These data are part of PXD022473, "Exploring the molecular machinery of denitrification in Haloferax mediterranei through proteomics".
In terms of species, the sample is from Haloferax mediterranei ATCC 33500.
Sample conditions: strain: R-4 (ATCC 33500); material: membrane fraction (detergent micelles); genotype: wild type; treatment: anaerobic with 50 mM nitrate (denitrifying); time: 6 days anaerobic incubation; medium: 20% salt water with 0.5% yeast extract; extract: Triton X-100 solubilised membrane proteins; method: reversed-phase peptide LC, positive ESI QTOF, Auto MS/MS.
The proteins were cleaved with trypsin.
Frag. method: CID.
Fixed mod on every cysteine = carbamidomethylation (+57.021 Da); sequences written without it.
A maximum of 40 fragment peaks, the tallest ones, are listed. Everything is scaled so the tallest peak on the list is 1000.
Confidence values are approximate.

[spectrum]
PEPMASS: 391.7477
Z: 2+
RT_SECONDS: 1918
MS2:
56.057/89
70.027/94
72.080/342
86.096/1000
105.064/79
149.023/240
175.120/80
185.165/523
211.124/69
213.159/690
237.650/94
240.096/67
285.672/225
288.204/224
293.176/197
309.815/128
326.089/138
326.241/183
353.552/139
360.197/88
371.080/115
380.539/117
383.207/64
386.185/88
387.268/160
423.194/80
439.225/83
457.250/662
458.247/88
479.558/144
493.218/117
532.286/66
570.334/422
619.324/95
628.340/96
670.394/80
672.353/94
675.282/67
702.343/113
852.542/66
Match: IVIPANR - 85% / other - 15%
Mods: none; Elemental formula: C35H63N11O9; Precursor error: -0.2 ppm; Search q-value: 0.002; Protein: cytochrome-c oxidase (coxB, I3R3B9); Location: 148-154; Protein's organism: Haloferax mediterranei; Observed mass: 781.481 Da; Order not shown by the fragments: I1-V2, A5-N6
Explained peaks: 86.096 (L/I immonium), 213.159 (b2), 457.250 (y4), 185.165 (a2), 570.334 (y5), 72.080 (V immonium), 285.672 (y5^2), 326.241 (b3), 360.197 (y3), 175.120 (y1)